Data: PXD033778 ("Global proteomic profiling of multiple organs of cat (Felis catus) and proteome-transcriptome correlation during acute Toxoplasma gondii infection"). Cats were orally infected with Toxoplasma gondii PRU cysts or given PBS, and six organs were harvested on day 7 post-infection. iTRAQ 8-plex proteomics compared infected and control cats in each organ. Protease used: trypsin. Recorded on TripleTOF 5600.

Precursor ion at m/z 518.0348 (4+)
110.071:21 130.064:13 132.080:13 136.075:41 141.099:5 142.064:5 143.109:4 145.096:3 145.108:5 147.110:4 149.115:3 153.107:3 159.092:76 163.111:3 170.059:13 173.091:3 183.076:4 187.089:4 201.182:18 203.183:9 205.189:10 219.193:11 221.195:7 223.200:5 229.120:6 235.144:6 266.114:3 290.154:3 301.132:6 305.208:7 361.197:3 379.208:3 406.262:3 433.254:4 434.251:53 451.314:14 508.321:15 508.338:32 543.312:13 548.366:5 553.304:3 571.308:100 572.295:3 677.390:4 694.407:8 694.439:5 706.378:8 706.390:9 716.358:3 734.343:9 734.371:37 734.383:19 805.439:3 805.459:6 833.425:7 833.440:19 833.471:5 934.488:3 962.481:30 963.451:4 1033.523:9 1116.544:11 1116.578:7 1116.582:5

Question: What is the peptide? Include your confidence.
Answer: (+304.21)-EHYVEATQLWGK(+304.21)
Conf.: 0.99

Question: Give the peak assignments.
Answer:
451.314: y1
508.338: y2
694.407: y3
434.251: b1
571.308: b2
734.371: b3
833.440: b4
962.481: b5
1033.523: b6
677.390: y3-NH3
553.304: b2-H2O
716.358: b3-H2O
1116.544: b7-H2O
406.262: a1
543.312: a2
706.378: a3
805.439: a4
934.488: a5
145.096: int AT-CO
173.091: int AT
110.071: imm H
136.075: imm Y
159.092: imm W
305.208: tag ion

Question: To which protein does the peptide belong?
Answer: Carboxypeptidase (SCPEP1, A0ABI7ZWC6), residues 241 to 252.